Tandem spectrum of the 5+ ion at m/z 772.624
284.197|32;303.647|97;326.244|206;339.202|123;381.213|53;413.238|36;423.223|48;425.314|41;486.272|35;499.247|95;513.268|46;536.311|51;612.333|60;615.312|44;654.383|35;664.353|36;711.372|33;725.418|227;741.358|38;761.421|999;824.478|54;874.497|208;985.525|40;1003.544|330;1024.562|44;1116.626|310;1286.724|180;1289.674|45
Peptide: VILVGDGAVGSSYAFALVNQGIAQELGIIEIPQLFEK 90%
Chemical formula: C178H284N42O53
Share of listed intensity explained: 87%
Backbone bonds with an ion: 13 of 36
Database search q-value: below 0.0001
From protein: L-lactate dehydrogenase (ldh, P26283)
Protein positions: 10-46
Species: Streptococcus mutans
Annotation:
| m/z | ion |
|---|---|
| 284.20 | int. ALV |
| 326.24 | b3 |
| 339.20 | int. IPQ |
| 381.21 | y6++ |
| 413.24 | int. ELGI |
| 423.22 | y3 |
| 425.31 | b4 |
| 486.27 | int. PQLF |
| 536.31 | y4 |
| 615.31 | int. PQLFE |
| 654.38 | b7 |
| 725.42 | b8 |
| 761.42 | y6 |
| 824.48 | b9 |
| 874.50 | y7 |
| 985.53 | y8-H2O |
| 1003.54 | y8 |
| 1116.63 | y9 |
| 1286.72 | y11 |
| 1289.67 | b14 |

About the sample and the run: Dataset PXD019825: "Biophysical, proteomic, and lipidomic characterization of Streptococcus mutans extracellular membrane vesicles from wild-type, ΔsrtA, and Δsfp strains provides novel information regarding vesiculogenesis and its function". Material from Streptococcus mutans serotype C was analysed. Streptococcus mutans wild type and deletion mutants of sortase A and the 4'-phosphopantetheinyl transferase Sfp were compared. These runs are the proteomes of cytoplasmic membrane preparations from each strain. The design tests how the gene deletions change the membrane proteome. Recorded for this sample: material: cytoplasmic membrane; medium: Terleckyj defined medium; genotype: srtA deletion. Digestion enzyme: trypsin. Instrument of acquisition: Q Exactive HF.